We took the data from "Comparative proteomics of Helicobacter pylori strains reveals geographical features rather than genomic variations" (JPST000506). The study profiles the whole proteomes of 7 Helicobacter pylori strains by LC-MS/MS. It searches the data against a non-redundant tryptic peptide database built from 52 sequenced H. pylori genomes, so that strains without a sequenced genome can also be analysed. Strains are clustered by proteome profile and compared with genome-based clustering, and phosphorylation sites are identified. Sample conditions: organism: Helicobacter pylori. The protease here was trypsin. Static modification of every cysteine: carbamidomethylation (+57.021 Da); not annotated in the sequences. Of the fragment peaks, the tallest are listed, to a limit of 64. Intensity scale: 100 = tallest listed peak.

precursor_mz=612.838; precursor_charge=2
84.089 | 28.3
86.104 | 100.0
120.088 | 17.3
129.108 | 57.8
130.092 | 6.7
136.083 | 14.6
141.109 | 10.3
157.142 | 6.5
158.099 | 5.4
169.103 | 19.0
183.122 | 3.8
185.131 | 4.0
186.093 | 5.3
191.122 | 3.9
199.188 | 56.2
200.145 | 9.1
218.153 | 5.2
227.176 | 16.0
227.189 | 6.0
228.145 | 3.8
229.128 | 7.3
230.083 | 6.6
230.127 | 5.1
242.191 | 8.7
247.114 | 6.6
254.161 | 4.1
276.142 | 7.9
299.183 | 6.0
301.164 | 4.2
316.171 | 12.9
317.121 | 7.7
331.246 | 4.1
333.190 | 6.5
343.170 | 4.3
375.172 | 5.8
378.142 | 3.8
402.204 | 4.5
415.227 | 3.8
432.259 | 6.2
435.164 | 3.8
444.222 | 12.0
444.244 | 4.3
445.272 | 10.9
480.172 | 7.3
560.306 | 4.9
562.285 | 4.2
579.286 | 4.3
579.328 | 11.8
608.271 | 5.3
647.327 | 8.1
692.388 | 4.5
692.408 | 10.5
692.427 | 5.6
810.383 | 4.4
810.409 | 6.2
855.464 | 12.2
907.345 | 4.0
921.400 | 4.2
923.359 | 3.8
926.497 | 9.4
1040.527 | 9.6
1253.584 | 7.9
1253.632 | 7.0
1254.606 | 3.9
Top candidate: LANAYLFSGLR
Certainty: strong
Close rivals: none close
Modifications: none
Calculated monoisotopic mass: 1223.6663 Da
Matched intensity: 12%
Cleavages seen: 6 of 10
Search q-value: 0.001
Neutral mass: 1223.661 Da
Order not fixed by the main ion series: L1-A2, S8-R11
What each peak is: 185.131: b2, 299.183: b3, 415.227: y4-NH3, 432.259: y4, 562.285: y5-NH3, 579.328: y5, 692.408: y6, 855.464: y7, 926.497: y8, 1040.527: y9
Probably mixed in: ILLLKPAFQYSDNIAK [z=3] - 218.153: y2, 227.176: b2, 445.272: y4, 560.306: y5, 810.409: y7, 1253.632: y11